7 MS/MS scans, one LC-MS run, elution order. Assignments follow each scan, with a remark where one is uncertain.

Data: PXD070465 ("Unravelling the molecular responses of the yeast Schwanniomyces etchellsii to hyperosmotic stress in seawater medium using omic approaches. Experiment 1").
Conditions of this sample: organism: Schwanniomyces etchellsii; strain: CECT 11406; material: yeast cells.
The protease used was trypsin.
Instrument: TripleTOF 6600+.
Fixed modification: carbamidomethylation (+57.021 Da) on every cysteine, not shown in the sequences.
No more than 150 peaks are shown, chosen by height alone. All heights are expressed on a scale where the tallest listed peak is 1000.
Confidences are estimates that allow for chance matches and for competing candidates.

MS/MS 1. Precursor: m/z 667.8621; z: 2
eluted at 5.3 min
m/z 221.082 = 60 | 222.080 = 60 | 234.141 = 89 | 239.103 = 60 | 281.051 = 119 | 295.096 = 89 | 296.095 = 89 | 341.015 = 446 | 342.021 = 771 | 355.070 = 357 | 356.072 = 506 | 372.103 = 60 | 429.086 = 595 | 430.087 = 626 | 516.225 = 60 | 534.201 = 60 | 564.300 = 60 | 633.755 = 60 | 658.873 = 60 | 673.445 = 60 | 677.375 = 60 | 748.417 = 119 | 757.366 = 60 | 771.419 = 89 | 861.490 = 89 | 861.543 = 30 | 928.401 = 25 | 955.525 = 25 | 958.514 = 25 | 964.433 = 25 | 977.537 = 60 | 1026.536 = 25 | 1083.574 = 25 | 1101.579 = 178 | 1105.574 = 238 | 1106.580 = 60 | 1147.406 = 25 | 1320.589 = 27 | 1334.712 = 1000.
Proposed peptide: TKEDIALSKDSK [99%]
Assigned peaks: prec (1334.71), y10 (1105.57), b10 (1101.58), y7 (748.42), y2 (234.14), b7 (771.42), y8 (861.49), y5 (564.30), y6 (677.38), y10 isotope (1106.58), y9-H2O (958.51), b10-H2O (1083.57)

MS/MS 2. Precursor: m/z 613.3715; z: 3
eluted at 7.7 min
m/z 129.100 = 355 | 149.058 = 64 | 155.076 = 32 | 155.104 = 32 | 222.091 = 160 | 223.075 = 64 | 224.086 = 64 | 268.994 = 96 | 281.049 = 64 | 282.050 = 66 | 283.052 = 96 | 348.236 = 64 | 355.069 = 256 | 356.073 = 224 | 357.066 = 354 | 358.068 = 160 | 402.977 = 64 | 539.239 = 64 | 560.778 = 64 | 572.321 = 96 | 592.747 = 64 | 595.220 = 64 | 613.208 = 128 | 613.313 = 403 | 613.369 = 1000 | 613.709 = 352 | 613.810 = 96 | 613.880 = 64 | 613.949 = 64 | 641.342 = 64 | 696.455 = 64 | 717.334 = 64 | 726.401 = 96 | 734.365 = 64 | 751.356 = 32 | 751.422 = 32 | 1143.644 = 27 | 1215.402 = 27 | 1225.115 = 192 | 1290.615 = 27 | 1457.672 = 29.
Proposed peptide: KPAGPKPLPQEPVKPVR [60%] / none of these [40%]
Assigned peaks: prec+++ (613.37), prec+++ isotope (613.71), b11++ (572.32), y6++ (348.24), b11 (1143.64)

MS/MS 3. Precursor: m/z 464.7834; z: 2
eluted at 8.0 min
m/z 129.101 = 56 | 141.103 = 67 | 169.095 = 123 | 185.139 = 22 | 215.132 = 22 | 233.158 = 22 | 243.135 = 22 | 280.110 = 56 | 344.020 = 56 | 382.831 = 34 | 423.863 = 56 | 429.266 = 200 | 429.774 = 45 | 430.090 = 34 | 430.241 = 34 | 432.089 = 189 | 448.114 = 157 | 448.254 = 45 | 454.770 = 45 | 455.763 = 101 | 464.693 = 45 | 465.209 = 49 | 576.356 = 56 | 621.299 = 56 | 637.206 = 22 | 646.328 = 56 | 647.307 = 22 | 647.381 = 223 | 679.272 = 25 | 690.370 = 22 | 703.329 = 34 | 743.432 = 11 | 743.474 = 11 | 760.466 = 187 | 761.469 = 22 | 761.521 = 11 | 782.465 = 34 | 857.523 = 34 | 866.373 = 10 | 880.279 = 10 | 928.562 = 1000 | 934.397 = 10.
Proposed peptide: APLAKPGFK [99%]
Assigned peaks: prec (928.56), y6 (647.38), y8++ (429.27), y7 (760.47), b2 (169.10), a2 (141.10), y1-H2O (129.10), y5 (576.36), y4 (448.25), y4-H2O (430.24), b8 (782.47), y8 (857.52), y7 isotope (761.47), y7-NH3 (743.43)

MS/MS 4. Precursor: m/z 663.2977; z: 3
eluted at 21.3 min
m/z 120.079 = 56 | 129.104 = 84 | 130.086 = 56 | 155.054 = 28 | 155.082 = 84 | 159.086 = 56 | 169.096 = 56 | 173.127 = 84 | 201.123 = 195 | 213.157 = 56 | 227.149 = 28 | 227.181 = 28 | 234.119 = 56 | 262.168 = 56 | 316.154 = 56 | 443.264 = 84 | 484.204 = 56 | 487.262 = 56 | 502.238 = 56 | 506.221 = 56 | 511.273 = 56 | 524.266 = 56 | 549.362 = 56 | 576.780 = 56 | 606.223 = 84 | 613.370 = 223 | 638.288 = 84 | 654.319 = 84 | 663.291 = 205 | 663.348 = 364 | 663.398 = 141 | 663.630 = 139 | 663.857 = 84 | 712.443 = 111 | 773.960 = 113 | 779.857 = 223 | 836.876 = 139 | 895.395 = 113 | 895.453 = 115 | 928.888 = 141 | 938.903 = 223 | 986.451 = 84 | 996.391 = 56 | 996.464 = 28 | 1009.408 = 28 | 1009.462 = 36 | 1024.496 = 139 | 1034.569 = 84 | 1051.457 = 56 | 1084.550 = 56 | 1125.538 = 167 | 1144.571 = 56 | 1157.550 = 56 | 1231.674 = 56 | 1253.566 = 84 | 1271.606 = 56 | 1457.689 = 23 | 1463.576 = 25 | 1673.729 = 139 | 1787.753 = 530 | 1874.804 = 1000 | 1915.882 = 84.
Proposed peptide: ISDDTWNFEKNDFSNR [90%]
Assigned peaks: y15 (1874.80), y14 (1787.75), b2 (201.12), y15-H2O++ (928.89), y13++ (836.88), a2 (173.13), y5 (638.29), y10-NH3 (1253.57), imm F (120.08), b3 (316.15), y8 (1009.46)

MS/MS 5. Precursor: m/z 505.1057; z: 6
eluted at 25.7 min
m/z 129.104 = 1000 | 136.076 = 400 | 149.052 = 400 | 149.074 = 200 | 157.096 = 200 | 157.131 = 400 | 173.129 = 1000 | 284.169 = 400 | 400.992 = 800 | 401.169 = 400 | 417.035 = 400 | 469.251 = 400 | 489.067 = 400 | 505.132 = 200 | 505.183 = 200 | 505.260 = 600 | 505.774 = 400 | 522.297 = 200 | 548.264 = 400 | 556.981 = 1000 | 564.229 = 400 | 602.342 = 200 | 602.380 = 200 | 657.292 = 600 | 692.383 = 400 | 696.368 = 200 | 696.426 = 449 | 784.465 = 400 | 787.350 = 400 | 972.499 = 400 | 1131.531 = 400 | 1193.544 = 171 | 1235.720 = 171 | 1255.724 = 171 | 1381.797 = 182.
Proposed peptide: LGDDYKPPASSNLTGKESLVEKWILHK [60%] / none of these [40%]
Assigned peaks: y1-H2O (129.10), y5 (696.43), imm Y (136.08), y2 (284.17), b4 (401.17), b5 (564.23), b11 (1131.53), y11 (1381.80), y10-NH3 (1235.72)

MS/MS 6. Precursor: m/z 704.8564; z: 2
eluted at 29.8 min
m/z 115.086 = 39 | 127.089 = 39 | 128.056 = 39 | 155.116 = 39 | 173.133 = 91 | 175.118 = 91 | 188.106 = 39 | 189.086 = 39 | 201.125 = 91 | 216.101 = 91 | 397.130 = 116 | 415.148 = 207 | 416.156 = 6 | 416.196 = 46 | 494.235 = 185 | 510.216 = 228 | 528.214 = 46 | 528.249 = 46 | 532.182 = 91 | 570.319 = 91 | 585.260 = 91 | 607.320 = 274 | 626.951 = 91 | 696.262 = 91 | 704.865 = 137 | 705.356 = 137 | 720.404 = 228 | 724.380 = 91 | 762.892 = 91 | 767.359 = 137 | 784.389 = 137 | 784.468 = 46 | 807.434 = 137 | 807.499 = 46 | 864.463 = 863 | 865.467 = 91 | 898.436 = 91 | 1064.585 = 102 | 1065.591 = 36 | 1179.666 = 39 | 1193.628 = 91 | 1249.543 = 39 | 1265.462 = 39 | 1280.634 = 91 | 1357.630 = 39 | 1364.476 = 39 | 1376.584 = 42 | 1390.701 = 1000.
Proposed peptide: QSESLGSIIFGDR [99%]
Assigned peaks: y8 (864.46), y5 (607.32), y6 (720.40), b4-NH3 (415.15), y4 (494.24), b8-H2O (784.39), y7 (807.43), y10 (1064.59), y1 (175.12), int. SL (201.13), b2 (216.10), b6-NH3 (585.26), y8 isotope (865.47), b9-NH3 (898.44), y11 (1193.63), y12 (1280.63), a2 (188.11), y10 isotope (1065.59), b4-NH3 isotope (416.16)

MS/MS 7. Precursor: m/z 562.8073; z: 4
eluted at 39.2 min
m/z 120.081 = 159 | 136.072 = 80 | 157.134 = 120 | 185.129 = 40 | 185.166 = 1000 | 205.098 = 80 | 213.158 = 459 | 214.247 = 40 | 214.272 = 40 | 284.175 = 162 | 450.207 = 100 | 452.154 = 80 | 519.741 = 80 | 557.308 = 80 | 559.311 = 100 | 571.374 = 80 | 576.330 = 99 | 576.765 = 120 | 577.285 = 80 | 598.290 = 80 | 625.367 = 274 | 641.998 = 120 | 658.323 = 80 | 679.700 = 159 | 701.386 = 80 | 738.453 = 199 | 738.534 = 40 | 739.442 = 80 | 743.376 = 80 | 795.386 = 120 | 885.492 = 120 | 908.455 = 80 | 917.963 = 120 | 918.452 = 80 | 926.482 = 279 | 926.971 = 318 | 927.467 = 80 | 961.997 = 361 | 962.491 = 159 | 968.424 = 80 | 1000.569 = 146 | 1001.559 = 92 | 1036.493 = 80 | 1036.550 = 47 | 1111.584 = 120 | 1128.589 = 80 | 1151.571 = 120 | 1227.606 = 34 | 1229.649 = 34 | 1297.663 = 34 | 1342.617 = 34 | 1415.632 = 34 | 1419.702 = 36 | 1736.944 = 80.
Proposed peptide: LVLADGRFTFQDFLDIIHK [99%]
Assigned peaks: a2 (185.17), b2 (213.16), y16++ (962.00), b16++ (926.48), y5 (625.37), y6 (738.45), y2 (284.18), imm F (120.08), y16++ isotope (962.49), int. LA-CO (157.13), b16-NH3++ (917.96), y9-NH3 (1111.58), b18+++ (701.39), y9 (1128.59), y14 (1736.94), int. LA (185.13)